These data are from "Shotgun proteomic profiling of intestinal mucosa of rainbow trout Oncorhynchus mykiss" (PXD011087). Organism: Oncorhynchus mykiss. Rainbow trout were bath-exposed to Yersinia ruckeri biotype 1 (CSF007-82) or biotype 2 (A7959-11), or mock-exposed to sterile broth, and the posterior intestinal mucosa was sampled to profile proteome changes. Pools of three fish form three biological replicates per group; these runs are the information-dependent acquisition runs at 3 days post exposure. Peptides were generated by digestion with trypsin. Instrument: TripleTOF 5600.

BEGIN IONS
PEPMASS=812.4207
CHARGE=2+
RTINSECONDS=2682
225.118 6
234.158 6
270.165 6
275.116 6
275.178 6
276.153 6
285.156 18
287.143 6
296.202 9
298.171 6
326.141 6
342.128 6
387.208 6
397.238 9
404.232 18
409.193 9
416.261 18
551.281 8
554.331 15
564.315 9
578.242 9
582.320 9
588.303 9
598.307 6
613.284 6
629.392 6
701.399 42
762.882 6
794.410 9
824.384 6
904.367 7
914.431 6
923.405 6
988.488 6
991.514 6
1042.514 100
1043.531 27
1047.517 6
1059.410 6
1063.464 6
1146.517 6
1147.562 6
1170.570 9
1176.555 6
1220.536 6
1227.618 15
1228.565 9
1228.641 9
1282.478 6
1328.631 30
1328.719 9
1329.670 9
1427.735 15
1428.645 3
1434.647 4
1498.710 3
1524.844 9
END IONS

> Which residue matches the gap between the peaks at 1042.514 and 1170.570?
Gap of 128.056 observed, consistent with residue mass 128.059 for glutamine (Q).

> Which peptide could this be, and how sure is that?
* VPVTGQPEDIGDQIR (confidence 99%)

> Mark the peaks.
296.202  b3
342.128  int. PED
397.238  b4
416.261  y3
554.331  a6
564.315  b6-H2O
582.320  b6
588.303  y5
701.399  y6
762.882  y14²⁺
1042.514  y9
1170.570  y10
1227.618  y11
1328.631  y12
1427.735  y13